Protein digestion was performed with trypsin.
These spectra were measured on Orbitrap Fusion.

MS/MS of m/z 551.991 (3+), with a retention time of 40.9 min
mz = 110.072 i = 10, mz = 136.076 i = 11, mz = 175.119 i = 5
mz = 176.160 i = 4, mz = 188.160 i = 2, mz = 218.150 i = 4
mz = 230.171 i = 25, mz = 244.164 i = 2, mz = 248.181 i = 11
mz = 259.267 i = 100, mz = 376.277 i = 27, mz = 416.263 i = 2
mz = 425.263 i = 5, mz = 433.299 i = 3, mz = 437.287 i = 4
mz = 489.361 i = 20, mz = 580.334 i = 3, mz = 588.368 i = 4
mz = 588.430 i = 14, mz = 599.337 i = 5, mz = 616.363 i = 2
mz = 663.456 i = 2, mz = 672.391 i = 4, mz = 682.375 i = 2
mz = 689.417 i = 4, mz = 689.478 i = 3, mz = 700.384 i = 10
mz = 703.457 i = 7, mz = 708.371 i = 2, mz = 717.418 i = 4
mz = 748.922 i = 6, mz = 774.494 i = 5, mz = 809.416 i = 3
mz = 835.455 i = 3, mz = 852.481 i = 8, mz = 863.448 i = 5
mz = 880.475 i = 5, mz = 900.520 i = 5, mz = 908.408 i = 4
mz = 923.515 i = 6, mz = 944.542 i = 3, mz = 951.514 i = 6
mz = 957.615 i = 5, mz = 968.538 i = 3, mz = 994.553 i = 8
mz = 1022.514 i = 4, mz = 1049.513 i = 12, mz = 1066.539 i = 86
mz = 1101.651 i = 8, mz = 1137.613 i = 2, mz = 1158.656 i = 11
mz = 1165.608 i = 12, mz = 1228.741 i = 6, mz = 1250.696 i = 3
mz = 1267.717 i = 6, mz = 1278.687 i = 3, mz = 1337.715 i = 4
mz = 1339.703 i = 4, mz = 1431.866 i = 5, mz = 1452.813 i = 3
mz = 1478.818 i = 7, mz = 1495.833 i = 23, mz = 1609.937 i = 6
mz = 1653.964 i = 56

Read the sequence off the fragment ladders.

The precursor ion (m/z 551.991, charge 3+) has a neutral mass of 1652.951 Da.

y ladder, read from the C-terminal end, beginning with water plus a proton (19.018):
y1 376.277: +357.259 = K(+229.16)
y2 489.361: +113.084 = L/I
y3 588.430: +99.069 = V
y4 703.457: +115.027 = D
y5 774.494: +71.037 = A
Spacing between the final y ion and MH+: 879.46 = a stretch that the mass alone does not identify

b ladder (N-terminus first), start = proton (1.007):
b? 616.363: +615.356 = a stretch that the mass alone does not identify
b? 717.418: +101.055 = T
b? 880.475: +163.057 = Y
b? 951.514: +71.039 = A
b? 1066.539: +115.025 = D
b? 1165.608: +99.069 = V
b? 1278.687: +113.079 = L/I
Delta (MH+ - H2O - last b): 357.26 = K(+229.16)

Together the steps give (615.356 Da)TYADVLK[TMT6plex], with each open stretch written as its mass. L is written for L/I.

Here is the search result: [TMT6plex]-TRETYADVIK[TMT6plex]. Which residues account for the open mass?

[TMT6plex]-TRE weighs 615.354, for the gap of 615.356.
Total: 1652.950 Da calculated, 1652.951 Da from the precursor.

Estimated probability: 99%
Fragment matches: 1066.54 b7; 1653.96 parent; 376.28 y1; 230.17 intact tag; 489.36 y2; 588.43 y3; 1049.51 b7-17; 1165.61 b8; 136.08 immonium Y; 700.38 b4-17; 852.48 a5; 703.46 y4; 923.52 a6; 951.51 b6; 599.34 b3-17; 774.49 y5; 863.45 b5-17; 880.48 b5; 689.42 a4; 588.37 a3; 717.42 b4; 1250.70 a9; 1278.69 b9; 616.36 b3; 244.16 b2^2; 1137.61 a8